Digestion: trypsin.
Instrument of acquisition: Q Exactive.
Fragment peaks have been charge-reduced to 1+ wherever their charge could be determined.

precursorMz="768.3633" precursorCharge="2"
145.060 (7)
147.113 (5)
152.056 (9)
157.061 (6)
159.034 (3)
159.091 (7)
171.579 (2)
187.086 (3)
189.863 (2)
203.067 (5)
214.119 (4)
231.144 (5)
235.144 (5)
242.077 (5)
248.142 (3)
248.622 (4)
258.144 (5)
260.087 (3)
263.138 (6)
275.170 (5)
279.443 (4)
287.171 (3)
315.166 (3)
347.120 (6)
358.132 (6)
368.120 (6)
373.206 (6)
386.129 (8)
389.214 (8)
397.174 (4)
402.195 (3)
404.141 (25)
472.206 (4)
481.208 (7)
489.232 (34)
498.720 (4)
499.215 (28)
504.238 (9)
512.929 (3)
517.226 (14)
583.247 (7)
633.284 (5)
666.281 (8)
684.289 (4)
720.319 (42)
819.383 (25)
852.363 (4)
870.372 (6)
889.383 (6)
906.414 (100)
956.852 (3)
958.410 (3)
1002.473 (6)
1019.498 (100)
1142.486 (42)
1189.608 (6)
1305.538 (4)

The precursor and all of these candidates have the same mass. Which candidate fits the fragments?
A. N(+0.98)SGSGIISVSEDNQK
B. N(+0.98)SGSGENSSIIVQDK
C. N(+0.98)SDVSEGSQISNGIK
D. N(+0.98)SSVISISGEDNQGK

Best fit: A
For the b and y ions, the match counts are 15 for A, 6 for B, 2 for C and 2 for D.

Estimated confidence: 99%
Ions assigned: 145.060 [int(SG)] | 147.113 [y1] | 203.067 [b2] | 242.077 [b3-H2O] | 258.144 [y2-NH3] | 260.087 [b3] | 275.170 [y2] | 315.166 [int(GSGI)] | 347.120 [b4] | 386.129 [b5-H2O] | 389.214 [y3] | 404.141 [b5] | 489.232 [a6] | 499.215 [b6-H2O] | 504.238 [y4] | 517.226 [b6] | 633.284 [y5] | 720.319 [y6] | 819.383 [y7] | 889.383 [y8-NH3] | 906.414 [y8] | 1002.473 [y9-NH3] | 1019.498 [y9] | 1189.608 [y11]